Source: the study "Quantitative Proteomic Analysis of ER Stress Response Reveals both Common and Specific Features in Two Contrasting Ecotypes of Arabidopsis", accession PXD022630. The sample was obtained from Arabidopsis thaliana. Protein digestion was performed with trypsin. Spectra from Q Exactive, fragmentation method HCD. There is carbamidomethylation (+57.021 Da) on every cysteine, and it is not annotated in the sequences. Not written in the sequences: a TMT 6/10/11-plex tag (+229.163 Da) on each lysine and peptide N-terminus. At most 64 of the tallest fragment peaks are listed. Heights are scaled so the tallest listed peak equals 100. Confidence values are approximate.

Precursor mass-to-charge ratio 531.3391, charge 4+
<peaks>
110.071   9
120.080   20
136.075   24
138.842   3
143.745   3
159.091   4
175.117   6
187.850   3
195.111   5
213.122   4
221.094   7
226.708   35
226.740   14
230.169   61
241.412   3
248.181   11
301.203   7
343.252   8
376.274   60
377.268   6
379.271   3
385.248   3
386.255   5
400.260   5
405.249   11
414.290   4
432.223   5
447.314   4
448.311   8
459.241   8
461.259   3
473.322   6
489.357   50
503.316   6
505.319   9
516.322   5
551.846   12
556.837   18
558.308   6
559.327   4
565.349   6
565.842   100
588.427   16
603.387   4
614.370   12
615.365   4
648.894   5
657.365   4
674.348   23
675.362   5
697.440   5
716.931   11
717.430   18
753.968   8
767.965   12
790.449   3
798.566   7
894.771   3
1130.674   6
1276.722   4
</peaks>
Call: ISEDVKPPPLVLK, high, 99%
Modifications: only the fixed ones; Chemical formula: C91[13C]12H175N18[15N]3O25; Monoisotopic mass: 2121.3382 Da; Precursor mass error: -5.1 ppm; Observed mass: 2121.327 Da; Order not shown by the fragments: S2-E3, V5-K6, P9-L10
Fragment annotation: {"195.111": "internal PP", "230.169": "tag ion", "343.252": "b1", "376.274": "y1", "405.249": "internal PPPL", "448.311": "y6²⁺", "489.357": "y2", "556.837": "b6-H2O²⁺", "559.327": "b3", "565.842": "b6²⁺", "588.427": "y3", "614.370": "b7²⁺", "674.348": "b4", "675.362": "b4 iso1", "767.965": "b10²⁺", "798.566": "y5", "1130.674": "b6"}